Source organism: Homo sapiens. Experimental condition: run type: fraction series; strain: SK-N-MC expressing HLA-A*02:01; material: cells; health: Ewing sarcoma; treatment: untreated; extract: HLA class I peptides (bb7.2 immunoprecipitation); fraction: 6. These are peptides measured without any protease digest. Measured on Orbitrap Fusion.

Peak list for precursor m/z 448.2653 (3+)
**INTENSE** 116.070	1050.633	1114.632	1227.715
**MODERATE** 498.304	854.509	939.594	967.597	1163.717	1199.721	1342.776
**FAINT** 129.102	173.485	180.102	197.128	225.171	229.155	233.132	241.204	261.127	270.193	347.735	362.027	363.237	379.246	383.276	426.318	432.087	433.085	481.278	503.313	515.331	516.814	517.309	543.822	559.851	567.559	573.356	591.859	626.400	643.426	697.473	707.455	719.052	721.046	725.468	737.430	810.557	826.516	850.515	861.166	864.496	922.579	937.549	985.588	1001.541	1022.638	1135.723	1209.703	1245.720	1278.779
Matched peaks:
ion	m/z
y1	116.07
y2	229.16
internal LM(+15.99)-CO	233.13
internal LM(+15.99)	261.13
b2	270.19
b6(2+)	363.24
b3	383.28
b4-NH3	481.28
b4	498.30
b5	626.40
a6	697.47
b6-H2O	707.46
b6	725.47
a7	826.52
b7	854.51
a8	939.59
b8	967.60
b9-CH4SO	1050.63
b9	1114.63
b10-CH4SO	1163.72
a10	1199.72
b10-H2O	1209.70
b10	1227.72
prec	1342.78
Peptide candidates: {"RLLDKVELM(+15.99)LP": "99%"}
Chemical formula: C60H107N15O17S | Calculated monoisotopic mass: 1341.7690 Da | Precursor error: +3.8 ppm | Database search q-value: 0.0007 | Taxon: Homo sapiens | Order taken from the database: R1-L2